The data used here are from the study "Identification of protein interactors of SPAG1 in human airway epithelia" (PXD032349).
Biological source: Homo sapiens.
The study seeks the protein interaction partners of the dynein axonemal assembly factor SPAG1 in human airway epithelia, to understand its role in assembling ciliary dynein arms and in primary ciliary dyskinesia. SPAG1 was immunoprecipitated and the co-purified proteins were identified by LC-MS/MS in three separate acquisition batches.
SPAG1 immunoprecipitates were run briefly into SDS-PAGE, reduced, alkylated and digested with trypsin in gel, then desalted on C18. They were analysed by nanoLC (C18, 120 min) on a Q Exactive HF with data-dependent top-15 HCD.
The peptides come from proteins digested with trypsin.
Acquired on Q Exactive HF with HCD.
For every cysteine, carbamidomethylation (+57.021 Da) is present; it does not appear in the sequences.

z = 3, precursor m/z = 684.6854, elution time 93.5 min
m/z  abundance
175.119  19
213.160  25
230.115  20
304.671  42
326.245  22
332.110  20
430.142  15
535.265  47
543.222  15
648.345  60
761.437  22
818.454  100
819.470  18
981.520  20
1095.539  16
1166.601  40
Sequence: SEDITQIVANYGLICVTR (probable, 90%)
PTMs: only the fixed ones; Calculated monoisotopic mass: 2051.0357 Da; Share of listed intensity explained: 74%; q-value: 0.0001; Species: Homo sapiens; Residues whose order the peaks leave open: S1-D3, I4-V8, A9-N10, C15-T17
Peak assignments:
175.119 y1
213.160 internal IV
230.115 internal TQ
332.110 b3
535.265 y4
648.345 y5
761.437 y6
818.454 y7
981.520 y8
1166.601 y10